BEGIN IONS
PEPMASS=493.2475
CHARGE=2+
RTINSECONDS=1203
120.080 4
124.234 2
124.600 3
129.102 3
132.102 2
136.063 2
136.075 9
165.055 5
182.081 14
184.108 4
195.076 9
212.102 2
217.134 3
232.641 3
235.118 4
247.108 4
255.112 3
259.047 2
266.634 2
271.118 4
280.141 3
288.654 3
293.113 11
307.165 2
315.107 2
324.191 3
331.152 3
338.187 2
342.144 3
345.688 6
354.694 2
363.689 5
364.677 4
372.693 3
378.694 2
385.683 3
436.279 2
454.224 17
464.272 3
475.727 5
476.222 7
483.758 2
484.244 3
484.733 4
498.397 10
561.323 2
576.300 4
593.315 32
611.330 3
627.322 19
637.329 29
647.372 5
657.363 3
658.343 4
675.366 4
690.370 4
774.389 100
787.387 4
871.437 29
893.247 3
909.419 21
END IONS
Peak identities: y(6)+ (774.39) | y(5)+ (637.33) | y(7)+ (871.44) | y(1)+ (182.08) | y(2)-H2O+ (293.11) | immonium Y (136.08) | b(2)-NH3+ (195.08) | a(6)+ (647.37) | b(7)-NH3+ (787.39) | b(6)+ (675.37) | precursor-NH3++ (484.73) | a(2)+ (184.11) | b(6)-NH3+ (658.34) | b(5)+ (576.30) | internal-PHRAVE (690.37) | internal-PH (235.12) | b(5)-NH3++ (280.14) | precursor-H2O++ (484.24) | internal-HRAV (464.27) | b(5)++ (288.65) | b(3)-H2O+ (331.15) | b(6)-H2O+ (657.36) | internal-PHRAV (561.32) | b(2)+ (212.10) | y(6)-H2O++ (378.69) | b(6)++ (338.19)
Best candidate: NPHRAVEY - confident, 99%
Modifications: none
Precursor error: +2.8 ppm
Bonds covered: 6 of 7
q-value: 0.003
Observed mass: 984.480 Da

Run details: In terms of species, the sample is from Homo sapiens. Sample conditions: strain: C1R.B*35:01; material: B-lymphoblastoid cells; genotype: transfected with HLA-B*35:01; treatment: uninfected; extract: HLA class I peptides immunopurified with W6/32 antibody; fraction: pool 7. Note that the peptides were measured with no protease digestion. Spectrometer: Q Exactive.